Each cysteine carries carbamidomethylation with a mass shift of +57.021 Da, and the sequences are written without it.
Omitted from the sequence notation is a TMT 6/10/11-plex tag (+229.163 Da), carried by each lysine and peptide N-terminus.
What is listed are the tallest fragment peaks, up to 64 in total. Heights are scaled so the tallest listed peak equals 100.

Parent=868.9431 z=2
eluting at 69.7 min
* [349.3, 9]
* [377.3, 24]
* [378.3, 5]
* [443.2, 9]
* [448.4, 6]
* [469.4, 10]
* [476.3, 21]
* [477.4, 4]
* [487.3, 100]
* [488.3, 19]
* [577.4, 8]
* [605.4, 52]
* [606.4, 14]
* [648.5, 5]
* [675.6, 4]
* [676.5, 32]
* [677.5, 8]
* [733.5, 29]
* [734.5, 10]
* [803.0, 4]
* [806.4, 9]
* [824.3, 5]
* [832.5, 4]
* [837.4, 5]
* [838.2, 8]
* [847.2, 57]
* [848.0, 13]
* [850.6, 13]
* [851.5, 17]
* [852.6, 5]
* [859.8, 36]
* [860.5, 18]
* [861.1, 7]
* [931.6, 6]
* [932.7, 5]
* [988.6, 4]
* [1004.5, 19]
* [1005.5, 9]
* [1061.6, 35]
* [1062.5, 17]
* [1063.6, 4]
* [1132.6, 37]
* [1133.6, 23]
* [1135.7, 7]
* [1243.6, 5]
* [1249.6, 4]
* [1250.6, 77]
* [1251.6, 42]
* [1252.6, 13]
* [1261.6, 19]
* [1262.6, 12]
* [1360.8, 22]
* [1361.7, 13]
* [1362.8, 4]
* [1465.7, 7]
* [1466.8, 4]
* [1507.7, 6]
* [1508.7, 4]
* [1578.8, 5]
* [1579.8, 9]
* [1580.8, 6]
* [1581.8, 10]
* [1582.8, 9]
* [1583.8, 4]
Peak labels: a1 (349.3), b1 (377.3), b1 M+1 (378.3), a2 (448.4), y5-H2O (469.4), b2 (476.3), b2 M+1 (477.4), y5 (487.3), y5 M+1 (488.3), a3 (577.4), b3 (605.4), b3 M+1 (606.4), a4 (648.5), b4 (676.5), b4 M+1 (677.5), b5 (733.5), b5 M+1 (734.5), y8 (806.4), parent-H2O++ (859.8), b7 (931.6), b8 (988.6), y10 (1004.5), y10 M+1 (1005.5), y11 (1061.6), y11 M+1 (1062.5), y12 (1132.6), y12 M+1 (1133.6), b9 (1135.7), y13-H2O (1243.6), b10 (1250.6), b10 M+1 (1251.6), y13 (1261.6), y13 M+1 (1262.6), y14 (1360.8), y14 M+1 (1361.7), b13 (1465.7), b13 M+1 (1466.8)
Putative IDs:
1. FVEAGPTGFDGGTPR, 99%
Elemental formula: C75[13C]4H118N19[15N]O24 | Precursor error: -0.9 ppm | Intensity explained: 75% | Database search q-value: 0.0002 | Measured neutral mass: 1735.872 Da | Residues the ladder does not order: P6-T7, G11-T13, P14-R15

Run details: This sample is of Synechococcus elongatus PCC 7942 = FACHB-805 origin. The sample: strain: PCC 7942; time: dawn; extract: soluble supernatant fraction. The protease used was trypsin. Recorded with CID fragmentation (instrument: Orbitrap Fusion Lumos). Fragment tolerance: 0.5 m/z.